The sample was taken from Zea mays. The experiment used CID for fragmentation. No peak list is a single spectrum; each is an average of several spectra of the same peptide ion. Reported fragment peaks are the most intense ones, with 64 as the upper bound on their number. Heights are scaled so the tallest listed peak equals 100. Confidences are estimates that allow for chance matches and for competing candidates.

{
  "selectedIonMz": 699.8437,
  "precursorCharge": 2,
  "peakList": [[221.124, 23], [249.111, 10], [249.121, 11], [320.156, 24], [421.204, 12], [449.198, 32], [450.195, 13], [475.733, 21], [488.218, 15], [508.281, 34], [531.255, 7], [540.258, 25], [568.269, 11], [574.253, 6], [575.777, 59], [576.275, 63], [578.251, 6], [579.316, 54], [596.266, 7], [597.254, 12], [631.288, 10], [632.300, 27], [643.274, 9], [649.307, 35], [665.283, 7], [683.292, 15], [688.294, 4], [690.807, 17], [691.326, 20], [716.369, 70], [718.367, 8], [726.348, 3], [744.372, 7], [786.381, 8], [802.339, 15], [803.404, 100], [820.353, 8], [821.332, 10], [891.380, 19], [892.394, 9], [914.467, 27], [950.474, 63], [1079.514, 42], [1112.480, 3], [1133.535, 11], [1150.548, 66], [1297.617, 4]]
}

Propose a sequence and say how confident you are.
TFAEFSHAGYIR, firm

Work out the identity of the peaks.
803.40 is y7, 716.37 is y6, 1150.55 is y10, 576.28 is y10²⁺ M+1, 950.47 is y8, 575.78 is y10²⁺, 579.32 is y5, 1079.51 is y9, 649.31 is y11²⁺, 508.28 is y4, 449.20 is b4, 540.26 is y9²⁺, 320.16 is b3, 221.12 is a2, 475.73 is y8²⁺, 691.33 is precursor-NH3²⁺, 891.38 is b8, 802.34 is b7-H2O, 683.29 is b6, 450.20 is b4 M+1, 421.20 is a4, 249.12 is b2, 568.27 is a5, 1133.54 is y10-NH3, 892.39 is b8 M+1, 786.38 is y7-NH3, 820.35 is b7, 531.26 is y9-H2O²⁺, 596.27 is b5, 665.28 is b6-H2O, 578.25 is b5-H2O, 1297.62 is y11